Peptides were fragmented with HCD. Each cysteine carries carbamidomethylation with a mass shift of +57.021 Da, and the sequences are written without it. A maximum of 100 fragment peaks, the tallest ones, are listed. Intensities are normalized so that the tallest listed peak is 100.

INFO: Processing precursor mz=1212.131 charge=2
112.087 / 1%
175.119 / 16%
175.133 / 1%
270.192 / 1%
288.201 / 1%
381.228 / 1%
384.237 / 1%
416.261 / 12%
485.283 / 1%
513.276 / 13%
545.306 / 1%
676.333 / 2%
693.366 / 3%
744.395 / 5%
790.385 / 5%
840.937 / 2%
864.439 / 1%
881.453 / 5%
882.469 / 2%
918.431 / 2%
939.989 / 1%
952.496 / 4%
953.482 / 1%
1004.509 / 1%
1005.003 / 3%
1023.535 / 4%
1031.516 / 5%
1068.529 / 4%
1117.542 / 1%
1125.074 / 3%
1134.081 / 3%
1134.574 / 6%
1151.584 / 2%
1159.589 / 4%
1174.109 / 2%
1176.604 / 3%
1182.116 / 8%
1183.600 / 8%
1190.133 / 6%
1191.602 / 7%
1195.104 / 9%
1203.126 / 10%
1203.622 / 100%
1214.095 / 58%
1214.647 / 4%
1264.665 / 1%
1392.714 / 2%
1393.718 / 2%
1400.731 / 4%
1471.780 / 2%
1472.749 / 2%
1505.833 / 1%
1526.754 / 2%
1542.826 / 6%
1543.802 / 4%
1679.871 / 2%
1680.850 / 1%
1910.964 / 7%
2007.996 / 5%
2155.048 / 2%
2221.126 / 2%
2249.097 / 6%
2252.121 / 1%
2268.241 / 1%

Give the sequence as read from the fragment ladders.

The precursor, m/z 1212.131 with charge state 2+, has neutral mass 2422.247 Da.

y series from the C-terminal end, starting value H2O + H+ (19.018):
y1 175.119: +156.101 = R
y2 288.201: +113.082 = L/I
y3 416.261: +128.060 = Q
y4 545.306: +129.045 = E
y6 744.395: +199.089 = a gap consistent with A + Q
y7 881.453: +137.058 = H
y8 952.496: +71.043 = A
y9 1023.535: +71.039 = A
y10 1151.584: +128.049 = Q
y11 1264.665: +113.081 = L/I
y12 1392.714: +128.049 = Q
y? 1910.964: +518.250 = a gap, left open
Subtract the last y ion from the whole peptide (MH+): 512.29 = a gap, left open

b ions read from the N-terminal end; the starting point is a proton (1.007):
b2 270.192: +269.185 = a gap consistent with L/I + R
b3 384.237: +114.045 = N
b4 513.276: +129.039 = E
b5 676.333: +163.057 = Y
b6 790.385: +114.052 = N
b7 918.431: +128.046 = Q
b8 1031.516: +113.085 = L/I
b9 1159.589: +128.073 = Q
b11 1400.731: +241.142 = a gap consistent with L/I + Q
b12 1471.780: +71.049 = A
b13 1542.826: +71.046 = A
b14 1679.871: +137.045 = H
b? 2007.996: +328.125 = a gap, left open
Gap from the last b ion to MH+ - H2O: 397.25 = a gap, left open

Putting the steps together: <269.185>NEYNQLQLQAAH<199.089>EQLR. This is not a full sequence. Any L could be I.

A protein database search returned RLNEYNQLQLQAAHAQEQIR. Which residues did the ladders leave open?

The gap of 269.185 is RL, calculated 269.185.
The gap of 199.089 is AQ, calculated 199.096.
Its calculated mass is 2422.247 Da, and the precursor gives 2422.247.

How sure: very high, 99%
Fragment assignments: p-NH3++ (1203.622) | y1 (175.119) | b4 (513.276) | y3 (416.261) | p-H2O++ (1203.126) | y16 (1910.964) | b13 (1542.826) | y10-NH3 (1134.574) | y7 (881.453) | y6 (744.395) | b6 (790.385) | b8 (1031.516) | b17 (2007.996) | y9 (1023.535) | b11 (1400.731) | b18++ (1068.529) | b9 (1159.589) | y8 (952.496) | y19++ (1134.081) | b19++ (1125.074) | b17++ isotope (1005.003) | b7 (918.431) | b5 (676.333) | b12 (1471.780) | y10 (1151.584) | b14 (1679.871) | y12 isotope (1393.718) | y12 (1392.714) | b17++ (1004.509) | a4 (485.283) | b2 (270.192) | y11 (1264.665) | y13 (1505.833) | b16++ (939.989) | y4 (545.306) | imm(R-NH3) (112.087) | y7-NH3 (864.439) | b3 (384.237) | y2 (288.201)